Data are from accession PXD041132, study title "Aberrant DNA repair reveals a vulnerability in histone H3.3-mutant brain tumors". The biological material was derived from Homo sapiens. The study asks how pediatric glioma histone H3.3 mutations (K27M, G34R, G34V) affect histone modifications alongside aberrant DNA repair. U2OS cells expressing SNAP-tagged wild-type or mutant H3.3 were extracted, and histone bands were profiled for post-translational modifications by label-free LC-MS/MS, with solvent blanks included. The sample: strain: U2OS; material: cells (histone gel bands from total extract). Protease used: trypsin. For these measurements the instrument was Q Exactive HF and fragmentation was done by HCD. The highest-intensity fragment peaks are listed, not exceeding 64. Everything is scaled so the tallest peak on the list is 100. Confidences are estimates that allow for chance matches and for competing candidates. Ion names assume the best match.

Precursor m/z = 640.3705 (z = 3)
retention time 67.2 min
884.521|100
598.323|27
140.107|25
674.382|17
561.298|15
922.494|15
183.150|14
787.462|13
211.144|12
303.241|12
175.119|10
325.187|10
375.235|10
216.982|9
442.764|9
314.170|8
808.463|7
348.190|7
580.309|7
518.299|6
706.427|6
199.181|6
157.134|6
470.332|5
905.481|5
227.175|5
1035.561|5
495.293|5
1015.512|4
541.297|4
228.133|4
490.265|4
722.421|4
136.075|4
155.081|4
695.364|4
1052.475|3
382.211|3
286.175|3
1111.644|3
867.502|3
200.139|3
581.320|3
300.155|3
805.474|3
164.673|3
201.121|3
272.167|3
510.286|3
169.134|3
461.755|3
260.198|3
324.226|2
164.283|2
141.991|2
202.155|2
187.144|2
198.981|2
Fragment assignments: y1 +R 175.12; y3 +VT 375.24; y4 +D 490.27; y5 +A 561.30; y6 +L 674.38; y7 +L 787.46; y8 +P 884.52; y8++ 442.76; y10 +NI 1111.64; b2 +[Propionyl]-KE 314.17; b5 +GGL 541.30; b6 +G 598.32; b7 +P 695.36; b7++ 348.19; b8 +L 808.46; b9 +N 922.49; b9++ 461.76; b10++ +I 518.30; y8-NH3 867.50; b6-H2O 580.31; b9-NH3 905.48; b14-H2O++ 706.43; a1 157.13; a2 286.18; internal GP 155.08; internal PL-CO 183.15; internal LL-CO 199.18; internal LN-CO 200.14; internal VT 201.12; internal PL 211.14; internal LL 227.18; internal LN 228.13; internal LAD 300.16; internal IPL 324.23; internal PLN 325.19; internal GPLN 382.21
ID: [Propionyl]-KEGGLGPLNIPLLADVTR
Estimated probability: 70%
Not ruled out: K[Propionyl]EGGLGPLNIPLLADVTR (20%)
Positional isomers that this scan does not fully resolve.
Source protein: Peroxiredoxin-2 (PRDX2, P32119); Position in protein: 92-109; Species: Homo sapiens; Observed mass: 1918.090 Da